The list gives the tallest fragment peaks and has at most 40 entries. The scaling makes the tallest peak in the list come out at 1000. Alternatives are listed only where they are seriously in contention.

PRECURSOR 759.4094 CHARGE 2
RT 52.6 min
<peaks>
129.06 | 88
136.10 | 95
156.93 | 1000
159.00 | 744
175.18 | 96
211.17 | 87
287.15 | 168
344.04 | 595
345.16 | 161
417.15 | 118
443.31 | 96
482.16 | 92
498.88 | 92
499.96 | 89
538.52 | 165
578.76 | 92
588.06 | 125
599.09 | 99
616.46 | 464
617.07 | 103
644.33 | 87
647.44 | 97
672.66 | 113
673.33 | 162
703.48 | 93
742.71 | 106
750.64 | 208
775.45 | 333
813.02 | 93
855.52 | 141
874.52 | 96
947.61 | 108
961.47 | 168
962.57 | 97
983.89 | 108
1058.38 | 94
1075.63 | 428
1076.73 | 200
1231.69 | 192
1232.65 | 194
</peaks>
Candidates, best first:
  (ac)-MIGVNSVQSASKVR (very strong)
Chemical formula: C63H112N20O21S
Calculated monoisotopic mass: 1516.8032 Da
Error: +0.7 ppm
Explained intensity: 47%
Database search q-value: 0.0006
Protein match: Pleckstrin and Sec7 domain containing 3 (Psd3, Q8C0E9)
Residues: 1-14
Precursor neutral mass: 1516.804 Da
Residues whose order the peaks leave open: M1-I2, S9-V13
Matched peaks: 175.18 y(1), 287.15 b(2), 344.04 b(3), 443.31 b(4), 538.52 y(10)^2, 588.06 y(11)^2, 616.46 y(12)^2, 644.33 b(6), 647.44 y(6), 750.64 prec-H2O^2, 775.45 y(7), 874.52 y(8), 961.47 y(9), 962.57 y(9) isotope, 1075.63 y(10), 1076.73 y(10) isotope, 1231.69 y(12)

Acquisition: The sample comes from Mus musculus. The proteins underwent trypsin digestion. Run on Orbitrap Fusion, fragmented with HCD. Low-resolution MS/MS; allow 0.5 m/z on fragment masses.